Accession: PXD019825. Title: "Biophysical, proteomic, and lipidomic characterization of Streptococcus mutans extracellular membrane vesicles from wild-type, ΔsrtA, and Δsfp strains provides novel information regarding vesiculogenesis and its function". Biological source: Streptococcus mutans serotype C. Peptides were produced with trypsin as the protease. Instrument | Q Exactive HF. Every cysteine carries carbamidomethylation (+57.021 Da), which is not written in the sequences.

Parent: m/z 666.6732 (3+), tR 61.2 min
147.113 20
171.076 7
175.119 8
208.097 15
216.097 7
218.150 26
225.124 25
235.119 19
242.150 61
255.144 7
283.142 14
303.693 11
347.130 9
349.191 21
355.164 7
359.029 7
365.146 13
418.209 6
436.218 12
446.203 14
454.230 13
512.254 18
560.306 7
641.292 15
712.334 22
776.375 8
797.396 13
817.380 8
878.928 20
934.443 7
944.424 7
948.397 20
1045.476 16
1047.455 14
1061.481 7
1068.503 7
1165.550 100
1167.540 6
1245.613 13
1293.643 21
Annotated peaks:
y1: 147.113
y2: 218.150
y3: 349.191
y4: 512.254
y5: 641.292
y6: 712.334
y9: 1068.503
y10: 1165.550
y11: 1293.643
y15^2+: 797.396
y16^2+: 878.928
b2: 242.150
y17-NH3^2+: 934.443
b2-NH3: 225.124
PE(me)N internal: 355.164
YGGS internal: 365.146
PE(me)NV internal: 454.230
Call: IQYGGSVKPE(me)NVAEYMAK
Match confidence: probable, 85%
Elemental formula: C89H140N22O28S | Precursor mass error: +2.5 ppm | Backbone bonds with an ion: 11 of 17 | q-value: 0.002 | Source protein: Triosephosphate isomerase (tpiA, P72484)